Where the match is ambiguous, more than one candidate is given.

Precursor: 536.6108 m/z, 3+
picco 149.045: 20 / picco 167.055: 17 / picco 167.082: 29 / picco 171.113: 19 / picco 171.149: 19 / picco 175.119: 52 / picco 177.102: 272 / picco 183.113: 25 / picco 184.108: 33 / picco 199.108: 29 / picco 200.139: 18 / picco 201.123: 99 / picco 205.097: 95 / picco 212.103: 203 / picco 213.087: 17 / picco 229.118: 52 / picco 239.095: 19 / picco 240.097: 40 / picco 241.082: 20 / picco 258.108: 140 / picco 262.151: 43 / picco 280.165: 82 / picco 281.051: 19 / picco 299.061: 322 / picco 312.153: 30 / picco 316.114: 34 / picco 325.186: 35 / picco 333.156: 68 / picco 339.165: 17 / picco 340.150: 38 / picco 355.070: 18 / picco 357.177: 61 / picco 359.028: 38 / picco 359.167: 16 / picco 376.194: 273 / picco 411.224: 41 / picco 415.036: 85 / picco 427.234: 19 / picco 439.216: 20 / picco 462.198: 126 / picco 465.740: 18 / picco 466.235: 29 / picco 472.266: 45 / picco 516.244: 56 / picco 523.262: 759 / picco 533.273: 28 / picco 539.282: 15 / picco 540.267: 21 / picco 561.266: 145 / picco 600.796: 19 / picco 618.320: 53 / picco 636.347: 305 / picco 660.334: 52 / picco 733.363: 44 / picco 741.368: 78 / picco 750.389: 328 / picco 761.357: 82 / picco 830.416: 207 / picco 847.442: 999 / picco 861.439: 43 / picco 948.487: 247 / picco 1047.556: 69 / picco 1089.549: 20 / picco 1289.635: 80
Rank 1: GFQEVVTPNIFNSR
Match probability: 99%
Mods: none | Explained intensity: 78% | Bonds covered: 12 of 13 | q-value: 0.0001 | Protein match: Threonine--tRNA ligase 1, cytoplasmic (Tars1, Q9D0R2) | Residues: 367-380 | Protein's organism: Mus musculus | Precursor neutral mass: 1606.811 Da | Order not fixed by the main ion series: G1-F2
Explained peaks: 171.113 int(TP-CO), 175.119 y1, 177.102 a2, 183.113 int(VT-H2O), 184.108 int(PN-CO), 199.108 int(TP), 201.123 int(VT), 205.097 b2, 212.103 int(PN), 229.118 int(EV), 240.097 int(QE-H2O), 258.108 int(QE), 262.151 y2, 325.186 int(PNI), 333.156 b3, 339.165 int(QEV-H2O), 357.177 int(QEV), 359.167 y3-NH3, 376.194 y3, 462.198 b4, 465.740 y8-H2O++, 466.235 y8-NH3++, 523.262 y4, 533.273 a5, 561.266 b5, 636.347 y5, 660.334 b6, 733.363 y6-NH3, 750.389 y6, 830.416 y7-NH3, 847.442 y7, 948.487 y8, 1047.556 y9

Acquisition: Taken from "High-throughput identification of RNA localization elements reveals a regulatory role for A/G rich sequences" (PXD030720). Species of origin: Mus musculus. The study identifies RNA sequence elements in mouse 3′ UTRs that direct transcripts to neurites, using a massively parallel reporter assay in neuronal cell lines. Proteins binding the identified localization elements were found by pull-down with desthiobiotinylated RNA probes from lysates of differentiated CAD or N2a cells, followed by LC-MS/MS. Recorded for this sample: material: RNA pull-down eluate from differentiated neuronal cell lysate; extract: desthiobiotinylated RNA affinity purification. Digest: trypsin. Instrument: Q Exactive HF. Charge deconvolution was applied to those fragments whose charge was readable.